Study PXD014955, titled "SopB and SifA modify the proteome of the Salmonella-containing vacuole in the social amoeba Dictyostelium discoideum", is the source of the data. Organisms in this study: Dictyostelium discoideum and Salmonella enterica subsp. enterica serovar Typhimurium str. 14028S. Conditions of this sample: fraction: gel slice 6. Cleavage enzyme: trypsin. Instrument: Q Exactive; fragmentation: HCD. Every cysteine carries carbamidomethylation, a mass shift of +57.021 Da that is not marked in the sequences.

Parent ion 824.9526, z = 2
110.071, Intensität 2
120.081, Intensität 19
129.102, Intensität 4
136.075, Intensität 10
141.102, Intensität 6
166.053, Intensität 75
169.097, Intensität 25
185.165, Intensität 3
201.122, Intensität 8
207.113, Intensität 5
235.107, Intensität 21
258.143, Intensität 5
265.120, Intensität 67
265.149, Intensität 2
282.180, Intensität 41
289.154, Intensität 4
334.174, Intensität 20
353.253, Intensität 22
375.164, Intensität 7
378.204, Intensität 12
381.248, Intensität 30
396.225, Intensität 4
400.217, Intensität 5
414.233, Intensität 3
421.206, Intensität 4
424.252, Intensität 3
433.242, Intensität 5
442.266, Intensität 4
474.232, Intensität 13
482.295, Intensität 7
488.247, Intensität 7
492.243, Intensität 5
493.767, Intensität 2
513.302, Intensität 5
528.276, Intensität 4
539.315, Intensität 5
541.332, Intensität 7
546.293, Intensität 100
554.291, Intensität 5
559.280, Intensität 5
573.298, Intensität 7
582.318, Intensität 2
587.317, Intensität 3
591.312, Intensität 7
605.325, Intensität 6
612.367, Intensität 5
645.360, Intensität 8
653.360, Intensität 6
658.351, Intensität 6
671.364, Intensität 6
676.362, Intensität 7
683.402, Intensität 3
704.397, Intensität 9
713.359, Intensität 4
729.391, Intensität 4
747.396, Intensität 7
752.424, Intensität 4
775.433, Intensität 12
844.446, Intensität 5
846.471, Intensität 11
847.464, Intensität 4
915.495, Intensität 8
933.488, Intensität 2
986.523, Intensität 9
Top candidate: YAVVSALAASAVPALVM[Oxidation], 99%
Mods: oxidation on M17
Formula: C75H125N17O22S
Error: +0.0 ppm
Cleavages seen: 12 of 16
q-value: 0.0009
Species: Dictyostelium discoideum
Neutral mass: 1647.891 Da
Marked peaks:
ion	m/z
y1	166.053
y2	265.120
y3	378.204
y5	546.293
y6	645.360
b2	235.107
b3	334.174
b4	433.242
b6	591.312
b7	704.397
b8	775.433
b9	846.471
y2-CH4SO	201.122
y5-CH4SO	482.295
b6-H2O	573.298
b10-H2O	915.495
b11-H2O	986.523
a2	207.113
internal PA-CO	141.102
internal PA	169.097
internal VSA	258.143
internal PAL	282.180
internal VPAL	381.248
imm Y	136.075